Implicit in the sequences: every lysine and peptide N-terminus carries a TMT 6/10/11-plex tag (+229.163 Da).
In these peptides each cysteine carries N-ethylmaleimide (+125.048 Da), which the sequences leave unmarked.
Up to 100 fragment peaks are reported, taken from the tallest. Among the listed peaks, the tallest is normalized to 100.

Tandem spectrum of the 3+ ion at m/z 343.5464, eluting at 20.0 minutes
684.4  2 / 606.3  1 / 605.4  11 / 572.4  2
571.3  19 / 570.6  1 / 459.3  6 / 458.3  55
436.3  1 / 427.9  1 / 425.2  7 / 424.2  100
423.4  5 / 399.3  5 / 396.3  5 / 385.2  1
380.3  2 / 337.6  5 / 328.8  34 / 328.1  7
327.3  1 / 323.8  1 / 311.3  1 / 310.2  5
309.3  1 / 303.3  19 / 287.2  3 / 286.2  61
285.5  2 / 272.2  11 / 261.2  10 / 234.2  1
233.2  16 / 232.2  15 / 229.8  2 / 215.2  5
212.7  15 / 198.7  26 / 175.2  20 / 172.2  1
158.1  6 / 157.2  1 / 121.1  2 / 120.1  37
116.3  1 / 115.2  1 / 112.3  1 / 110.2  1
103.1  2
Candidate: GHFLLGR
Est. probability: 99%
Close rivals: none
Modified residues: only the fixed ones
Precursor mass error: +4.3 ppm
Explained intensity: 76%
Bonds covered: 6 of 6
Residues the ladder does not order: none
What each peak is:
immonium F	120.1
y1-NH3+	158.1
y1+	175.2
b2++	212.7
y2-NH3+	215.2
y4++	229.8
y2+	232.2
b3++	286.2
b1+	287.2
y5++	303.3
y3-NH3+	328.1
precursor-H2O+++	337.6
a2+	396.3
b5++	399.3
b2+	424.2
b2+ iso1	425.2
y4+	458.3
y4+ iso1	459.3
b3+	571.3
b3+ iso1	572.4
y5+	605.4
y5+ iso1	606.3
b4+	684.4

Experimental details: The sample under study is from Mus musculus. Proteolytic enzyme: trypsin. For these measurements the instrument was LTQ Orbitrap Velos and fragmentation was done by CID. Fragment tolerance: 0.5 m/z.